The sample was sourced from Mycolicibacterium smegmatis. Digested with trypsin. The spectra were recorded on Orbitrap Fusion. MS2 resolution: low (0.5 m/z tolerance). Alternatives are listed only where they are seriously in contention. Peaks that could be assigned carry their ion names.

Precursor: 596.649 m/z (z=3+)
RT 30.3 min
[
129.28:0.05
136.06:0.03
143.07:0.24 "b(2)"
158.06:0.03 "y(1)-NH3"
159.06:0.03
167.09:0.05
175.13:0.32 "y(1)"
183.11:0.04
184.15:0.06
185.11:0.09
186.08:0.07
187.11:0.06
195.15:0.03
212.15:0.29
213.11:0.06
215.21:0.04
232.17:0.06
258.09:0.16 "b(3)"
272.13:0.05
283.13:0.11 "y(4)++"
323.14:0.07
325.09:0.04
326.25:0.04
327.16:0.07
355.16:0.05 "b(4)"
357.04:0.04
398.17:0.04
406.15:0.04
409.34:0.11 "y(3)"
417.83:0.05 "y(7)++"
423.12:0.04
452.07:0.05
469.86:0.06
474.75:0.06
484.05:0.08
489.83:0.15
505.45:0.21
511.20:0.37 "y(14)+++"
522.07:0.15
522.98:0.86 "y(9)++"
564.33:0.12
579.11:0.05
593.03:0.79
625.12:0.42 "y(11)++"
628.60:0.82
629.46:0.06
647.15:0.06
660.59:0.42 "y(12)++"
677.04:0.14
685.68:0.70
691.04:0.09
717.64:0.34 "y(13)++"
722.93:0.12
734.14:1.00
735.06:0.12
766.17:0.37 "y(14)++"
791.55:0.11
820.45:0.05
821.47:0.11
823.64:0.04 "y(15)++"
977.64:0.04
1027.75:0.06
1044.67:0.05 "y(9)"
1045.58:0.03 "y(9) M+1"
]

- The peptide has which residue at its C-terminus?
  R (arginine).

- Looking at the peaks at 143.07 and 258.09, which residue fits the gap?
  Difference 115.02, in line with aspartate (D) (residue mass 115.03).

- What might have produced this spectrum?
  AADPNAGM[Oxidation]PLAVVRPHR
Conf.: 99%

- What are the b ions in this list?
  b2, b3 and b4.

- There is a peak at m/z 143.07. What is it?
  The ion b(2) gives the peak at m/z 143.07; it corresponds to the first 2 residues (AA), charge 1+.

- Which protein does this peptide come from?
  Glycolate oxidase FAD-linked subunit (MSMEI_4909, I7FRG0), residues 33 to 49.

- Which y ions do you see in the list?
  y1, y3, y4, y7, y9, y11, y12, y13, y14 and y15.